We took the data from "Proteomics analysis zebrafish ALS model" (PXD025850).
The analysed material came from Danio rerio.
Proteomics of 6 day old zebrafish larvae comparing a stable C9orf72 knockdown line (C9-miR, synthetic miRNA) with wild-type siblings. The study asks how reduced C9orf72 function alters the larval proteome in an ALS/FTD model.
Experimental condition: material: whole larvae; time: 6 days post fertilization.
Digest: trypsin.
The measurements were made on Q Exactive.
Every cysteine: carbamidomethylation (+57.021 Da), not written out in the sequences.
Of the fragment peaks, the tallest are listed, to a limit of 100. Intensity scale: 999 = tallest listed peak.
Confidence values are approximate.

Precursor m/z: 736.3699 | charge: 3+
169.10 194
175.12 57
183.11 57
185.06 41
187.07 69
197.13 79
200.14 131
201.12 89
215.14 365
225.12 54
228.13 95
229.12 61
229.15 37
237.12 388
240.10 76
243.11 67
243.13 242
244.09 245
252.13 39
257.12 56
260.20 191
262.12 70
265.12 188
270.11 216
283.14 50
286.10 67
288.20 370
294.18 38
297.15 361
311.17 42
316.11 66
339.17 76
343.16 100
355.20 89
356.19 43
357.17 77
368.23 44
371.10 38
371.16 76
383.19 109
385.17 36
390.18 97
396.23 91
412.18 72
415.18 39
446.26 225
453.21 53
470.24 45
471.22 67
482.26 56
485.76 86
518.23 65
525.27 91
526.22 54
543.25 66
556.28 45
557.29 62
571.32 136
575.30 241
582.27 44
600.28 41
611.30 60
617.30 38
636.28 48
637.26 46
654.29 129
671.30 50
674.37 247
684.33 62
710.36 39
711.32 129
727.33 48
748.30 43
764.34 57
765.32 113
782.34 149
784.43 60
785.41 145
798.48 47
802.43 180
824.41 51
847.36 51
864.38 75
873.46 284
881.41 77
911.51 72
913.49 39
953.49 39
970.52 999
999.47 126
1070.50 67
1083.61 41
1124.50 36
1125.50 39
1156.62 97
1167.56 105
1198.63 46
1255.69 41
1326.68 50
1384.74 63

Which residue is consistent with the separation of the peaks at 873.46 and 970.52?
Observed difference: 97.06. Matching residue: proline (P). Residue mass: 97.05.

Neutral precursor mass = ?
Neutral mass = 3 × (m/z − 1.00728) = 2206.088 Da.

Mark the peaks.
ion	m/z
y2	260.20
y4	446.26
y5	575.30
y6	674.37
y7	802.43
y8	873.46
y9	970.52
y9++	485.76
y10	1083.61
y11	1198.63
y13	1326.68
b2	265.12
b3	412.18
b5	654.29
b6	782.34
b7	881.41
b10	1124.50
y5-H2O	557.29
y7-H2O	784.43
y7-NH3	785.41
y9-NH3	953.49
b5-H2O	636.28
b5-NH3	637.26
b6-H2O	764.34
b6-NH3	765.32
b7-NH3	864.38
a2	237.12
int(PA)	169.10
int(AD)	187.07
int(QV-CO)	200.14
int(DL-CO)	201.12
int(QV)	228.13
int(DL)	229.12
int(NQ)	243.11
int(GAD)	244.09
int(QQ)	257.12
int(FN)	262.12
int(PAQ)	297.15
int(EGE)	316.11
int(QVE-H2O)	339.17
int(VGAD)	343.16
int(QVE)	357.17
int(NQQ)	371.16
int(FNQ)	390.18
int(PAQV)	396.23
int(VEGE)	415.18
int(NQQV)	470.24
int(FNQQ)	518.23
b10 13C	1125.50

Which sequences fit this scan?
TYFNQQVGADLPAQVEGELK (0.99)
Looks chimeric with: EIVPGDIVEVSVGDKVPADIR, charge 3, m/z 736.40; its peaks: y1 175.12, b2 243.13, y2 288.20, y5 571.32, b6 611.30, y7 798.48, y11 1156.62, y12 1255.69, y13 1384.74